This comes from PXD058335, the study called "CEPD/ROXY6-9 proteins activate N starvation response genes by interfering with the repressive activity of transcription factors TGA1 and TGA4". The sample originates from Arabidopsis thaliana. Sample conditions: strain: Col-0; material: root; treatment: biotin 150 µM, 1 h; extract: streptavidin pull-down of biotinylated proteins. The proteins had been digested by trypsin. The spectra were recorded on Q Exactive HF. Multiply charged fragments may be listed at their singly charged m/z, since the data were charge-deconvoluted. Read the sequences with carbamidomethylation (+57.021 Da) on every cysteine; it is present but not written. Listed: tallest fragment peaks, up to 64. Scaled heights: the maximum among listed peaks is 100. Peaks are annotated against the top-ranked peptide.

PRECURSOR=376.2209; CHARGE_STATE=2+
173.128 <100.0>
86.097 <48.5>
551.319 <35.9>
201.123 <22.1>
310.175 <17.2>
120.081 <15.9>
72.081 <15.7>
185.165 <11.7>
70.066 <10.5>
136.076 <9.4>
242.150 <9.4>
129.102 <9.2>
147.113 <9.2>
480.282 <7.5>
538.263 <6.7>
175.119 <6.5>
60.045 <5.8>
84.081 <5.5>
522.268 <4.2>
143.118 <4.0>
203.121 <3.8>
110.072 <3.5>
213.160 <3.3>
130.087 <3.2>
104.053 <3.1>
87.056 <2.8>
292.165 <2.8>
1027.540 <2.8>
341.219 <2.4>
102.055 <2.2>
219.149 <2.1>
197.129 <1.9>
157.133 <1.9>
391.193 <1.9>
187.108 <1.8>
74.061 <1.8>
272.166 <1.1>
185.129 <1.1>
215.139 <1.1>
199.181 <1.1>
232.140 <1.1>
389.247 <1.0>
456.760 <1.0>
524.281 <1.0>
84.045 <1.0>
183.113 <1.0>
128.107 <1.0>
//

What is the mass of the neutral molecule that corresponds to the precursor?
In daltons, 750.427, from (m/z − 1.00728) × 2.

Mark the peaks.
147.113 → y_1
310.175 → y_2
480.282 → y_4
551.319 → y_5
201.123 → b_2
129.102 → y_1-H2O
130.087 → y_1-NH3
292.165 → y_2-H2O
183.113 → b_2-H2O
60.045 → a_1
173.128 → a_2
157.133 → internal-LA-CO
185.129 → internal-LA
242.150 → internal-LAG
84.081 → imm K-NH3
86.097 → imm L/I
136.076 → imm Y

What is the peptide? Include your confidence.
SLAGIYK 95%